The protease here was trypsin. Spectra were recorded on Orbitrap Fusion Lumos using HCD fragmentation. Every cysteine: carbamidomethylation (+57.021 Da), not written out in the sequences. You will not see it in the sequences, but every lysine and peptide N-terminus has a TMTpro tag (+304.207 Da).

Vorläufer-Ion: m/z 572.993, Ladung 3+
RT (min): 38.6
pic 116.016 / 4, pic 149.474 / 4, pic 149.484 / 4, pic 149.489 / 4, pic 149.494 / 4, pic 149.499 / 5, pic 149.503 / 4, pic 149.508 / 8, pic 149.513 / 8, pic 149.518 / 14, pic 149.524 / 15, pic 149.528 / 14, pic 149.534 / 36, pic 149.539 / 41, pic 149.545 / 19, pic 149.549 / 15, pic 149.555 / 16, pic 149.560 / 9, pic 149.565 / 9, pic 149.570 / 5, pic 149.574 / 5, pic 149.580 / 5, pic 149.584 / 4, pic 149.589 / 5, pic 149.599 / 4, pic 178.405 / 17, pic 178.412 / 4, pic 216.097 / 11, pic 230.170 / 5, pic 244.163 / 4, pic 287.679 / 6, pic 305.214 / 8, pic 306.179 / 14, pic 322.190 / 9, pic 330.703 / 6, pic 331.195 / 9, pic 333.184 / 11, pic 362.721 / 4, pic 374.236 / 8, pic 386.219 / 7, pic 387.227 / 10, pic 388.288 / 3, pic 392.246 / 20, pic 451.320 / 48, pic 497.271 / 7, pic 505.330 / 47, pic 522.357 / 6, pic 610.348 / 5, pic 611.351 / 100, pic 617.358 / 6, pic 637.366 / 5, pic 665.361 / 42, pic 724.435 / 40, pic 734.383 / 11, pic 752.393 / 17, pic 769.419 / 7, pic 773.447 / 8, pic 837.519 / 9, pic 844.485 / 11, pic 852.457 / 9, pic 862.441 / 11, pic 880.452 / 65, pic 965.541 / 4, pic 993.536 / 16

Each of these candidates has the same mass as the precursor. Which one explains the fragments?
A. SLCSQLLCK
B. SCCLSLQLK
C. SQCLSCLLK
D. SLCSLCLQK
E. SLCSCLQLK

Option A.

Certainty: 0.99
Assigned peaks: 216.097 [internal SQ]; 305.214 [tag ion]; 306.179 [y2(2+)]; 362.721 [y3(2+)]; 392.246 [b1]; 451.320 [y1]; 505.330 [b2]; 611.351 [y2]; 637.366 [a3]; 665.361 [b3]; 724.435 [y3]; 734.383 [b4-18]; 752.393 [b4]; 837.519 [y4]; 852.457 [a5]; 862.441 [b5-18]; 880.452 [b5]; 965.541 [a6]; 993.536 [b6]